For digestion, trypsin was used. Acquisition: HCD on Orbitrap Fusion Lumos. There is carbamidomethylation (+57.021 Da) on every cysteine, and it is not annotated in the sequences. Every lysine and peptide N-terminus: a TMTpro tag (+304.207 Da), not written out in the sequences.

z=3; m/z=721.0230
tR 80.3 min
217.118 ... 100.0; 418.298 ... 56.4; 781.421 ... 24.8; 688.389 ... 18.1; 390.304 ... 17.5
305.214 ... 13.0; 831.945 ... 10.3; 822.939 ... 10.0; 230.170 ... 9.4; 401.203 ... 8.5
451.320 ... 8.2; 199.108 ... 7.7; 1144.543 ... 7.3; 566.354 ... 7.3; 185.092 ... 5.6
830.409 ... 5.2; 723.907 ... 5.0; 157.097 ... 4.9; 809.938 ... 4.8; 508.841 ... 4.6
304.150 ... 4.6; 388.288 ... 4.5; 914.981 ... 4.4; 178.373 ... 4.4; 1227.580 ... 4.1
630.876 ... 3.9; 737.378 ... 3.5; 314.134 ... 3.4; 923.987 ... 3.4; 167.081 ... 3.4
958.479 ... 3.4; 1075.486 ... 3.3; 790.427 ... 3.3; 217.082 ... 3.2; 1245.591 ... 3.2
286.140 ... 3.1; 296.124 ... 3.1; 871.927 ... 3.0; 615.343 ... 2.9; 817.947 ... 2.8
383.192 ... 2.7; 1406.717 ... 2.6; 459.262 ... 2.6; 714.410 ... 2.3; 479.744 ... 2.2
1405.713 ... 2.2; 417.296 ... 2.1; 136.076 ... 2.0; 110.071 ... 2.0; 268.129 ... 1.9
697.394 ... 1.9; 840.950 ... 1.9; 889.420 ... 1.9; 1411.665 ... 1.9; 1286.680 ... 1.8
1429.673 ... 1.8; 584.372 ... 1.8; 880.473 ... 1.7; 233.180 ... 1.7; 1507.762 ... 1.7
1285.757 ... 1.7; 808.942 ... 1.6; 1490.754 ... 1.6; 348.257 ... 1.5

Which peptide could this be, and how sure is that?
IPS(ph)KDEDADTPSPT 0.99

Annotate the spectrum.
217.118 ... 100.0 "y2"; 418.298 ... 56.4 "b1"; 781.421 ... 24.8 "b9-H3PO4++"; 688.389 ... 18.1 "b7-H3PO4++"; 390.304 ... 17.5 "a1"
305.214 ... 13.0 "whole tag"; 831.945 ... 10.3 "b10-H3PO4++"; 822.939 ... 10.0 "unknown"; 230.170 ... 9.4 "unknown"; 401.203 ... 8.5 "y4"
451.320 ... 8.2 "unknown"; 199.108 ... 7.7 "y2-H2O"; 1144.543 ... 7.3 "unknown"; 566.354 ... 7.3 "b5-H3PO4++"; 185.092 ... 5.6 "int. PS"
830.409 ... 5.2 "b9++"; 723.907 ... 5.0 "b8-H3PO4++"; 157.097 ... 4.9 "int. PS-CO"; 809.938 ... 4.8 "unknown"; 508.841 ... 4.6 "b4-H3PO4++"
304.150 ... 4.6 "y3"; 388.288 ... 4.5 "unknown"; 914.981 ... 4.4 "unknown"; 178.373 ... 4.4 "unknown"; 1227.580 ... 4.1 "unknown"
630.876 ... 3.9 "b6-H3PO4++"; 737.378 ... 3.5 "b7++"; 314.134 ... 3.4 "int. DTP"; 923.987 ... 3.4 "b12-H3PO4++"; 167.081 ... 3.4 "int. PS-H2O"
958.479 ... 3.4 "unknown"; 1075.486 ... 3.3 "unknown"; 790.427 ... 3.3 "unknown"; 217.082 ... 3.2 "int. DT"; 1245.591 ... 3.2 "unknown"
286.140 ... 3.1 "y3-H2O"; 296.124 ... 3.1 "int. DTP-H2O"; 871.927 ... 3.0 "b10-H2O++"; 615.343 ... 2.9 "b5++"; 817.947 ... 2.8 "unknown"
383.192 ... 2.7 "y4-H2O"; 1406.717 ... 2.6 "unknown"; 459.262 ... 2.6 "unknown"; 714.410 ... 2.3 "unknown"; 479.744 ... 2.2 "unknown"
1405.713 ... 2.2 "unknown"; 417.296 ... 2.1 "unknown"; 136.076 ... 2.0 "unknown"; 110.071 ... 2.0 "unknown"; 268.129 ... 1.9 "unknown"
697.394 ... 1.9 "unknown"; 840.950 ... 1.9 "unknown"; 889.420 ... 1.9 "unknown"; 1411.665 ... 1.9 "unknown"; 1286.680 ... 1.8 "unknown"
1429.673 ... 1.8 "unknown"; 584.372 ... 1.8 "b3-H3PO4"; 880.473 ... 1.7 "b11-H3PO4++"; 233.180 ... 1.7 "unknown"; 1507.762 ... 1.7 "unknown"
1285.757 ... 1.7 "unknown"; 808.942 ... 1.6 "unknown"; 1490.754 ... 1.6 "unknown"; 348.257 ... 1.5 "unknown"

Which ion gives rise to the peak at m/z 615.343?
The peak at m/z 615.343 belongs to b5++, i.e. the first 5 residues (IPSKD), charge 2+.

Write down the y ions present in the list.
y2, y3 and y4.